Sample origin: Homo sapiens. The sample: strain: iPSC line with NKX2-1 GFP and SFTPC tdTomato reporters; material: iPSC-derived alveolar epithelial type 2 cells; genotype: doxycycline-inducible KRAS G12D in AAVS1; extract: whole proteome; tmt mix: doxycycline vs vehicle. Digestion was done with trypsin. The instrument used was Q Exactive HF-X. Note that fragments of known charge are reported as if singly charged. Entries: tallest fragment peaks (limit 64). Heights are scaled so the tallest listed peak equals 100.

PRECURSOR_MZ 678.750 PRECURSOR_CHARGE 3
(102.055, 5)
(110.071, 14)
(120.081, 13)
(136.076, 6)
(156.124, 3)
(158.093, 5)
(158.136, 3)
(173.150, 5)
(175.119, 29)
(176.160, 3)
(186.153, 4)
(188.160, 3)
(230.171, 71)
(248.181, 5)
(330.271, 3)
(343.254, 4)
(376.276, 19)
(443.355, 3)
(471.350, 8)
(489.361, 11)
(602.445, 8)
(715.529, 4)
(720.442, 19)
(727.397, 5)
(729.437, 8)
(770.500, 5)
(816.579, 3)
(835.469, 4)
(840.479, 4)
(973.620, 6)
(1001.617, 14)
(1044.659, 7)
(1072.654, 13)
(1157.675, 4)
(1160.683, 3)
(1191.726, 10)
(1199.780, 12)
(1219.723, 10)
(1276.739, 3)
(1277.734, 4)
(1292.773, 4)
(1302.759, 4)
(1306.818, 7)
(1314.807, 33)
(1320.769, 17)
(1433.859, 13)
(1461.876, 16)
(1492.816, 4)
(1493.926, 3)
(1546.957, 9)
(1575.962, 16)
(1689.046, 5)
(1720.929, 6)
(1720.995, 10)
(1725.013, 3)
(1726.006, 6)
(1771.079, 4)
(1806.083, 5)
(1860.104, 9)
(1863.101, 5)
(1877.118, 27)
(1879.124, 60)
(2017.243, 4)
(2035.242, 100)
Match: K[TMT6plex]IEEIK[TMT6plex]DFLLTAR, likely; [TMT6plex]-KIEEIK[TMT6plex]DFLLTAR, unlikely
Localization is not certain.
Organism: Homo sapiens
Neutral mass: 2033.228 Da
Peak labels, assuming the first:
* 102.055 = imm E
* 120.081 = imm F
* 158.093 = y1-NH3
* 175.119 = y1
* 230.171 = tag ion
* 330.271 = a1
* 443.355 = a2
* 471.350 = b2
* 720.442 = y6
* 729.437 = b4
* 835.469 = y7
* 1199.780 = b6
* 1314.807 = b7
* 1461.876 = b8
* 1771.079 = b11-H2O